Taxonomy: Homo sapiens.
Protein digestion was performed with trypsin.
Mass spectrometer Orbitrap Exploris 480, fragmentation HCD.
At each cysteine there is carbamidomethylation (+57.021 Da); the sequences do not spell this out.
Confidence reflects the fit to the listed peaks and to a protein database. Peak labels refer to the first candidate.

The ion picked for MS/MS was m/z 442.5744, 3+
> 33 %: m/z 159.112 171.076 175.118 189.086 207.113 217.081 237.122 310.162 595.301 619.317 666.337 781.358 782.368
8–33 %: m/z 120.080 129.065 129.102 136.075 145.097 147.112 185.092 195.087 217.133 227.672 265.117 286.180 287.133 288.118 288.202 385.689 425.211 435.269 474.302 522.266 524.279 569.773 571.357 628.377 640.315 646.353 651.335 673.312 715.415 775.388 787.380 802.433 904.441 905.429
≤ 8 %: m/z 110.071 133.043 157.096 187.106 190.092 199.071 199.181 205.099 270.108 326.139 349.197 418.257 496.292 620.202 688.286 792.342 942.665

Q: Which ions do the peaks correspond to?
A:
y1 +R 175.118
y2 +L 288.202
y4 +SV 474.302
y5 +P 571.357
y5^2 286.180
y6 +G 628.377
y7 +S 715.415
y8 +S 802.433
b4 425.211
b5 +V 524.279
y7-H2O^2 349.197
imm(H) 110.071

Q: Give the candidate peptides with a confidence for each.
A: HTSVVSSGPSVLR, probability 99%
Another precursor seems to contribute: TDACFIR/2 at m/z 441.71, with b2 217.081, b3 288.118, y3 435.269, y4 595.301, y5 666.337, y6 781.358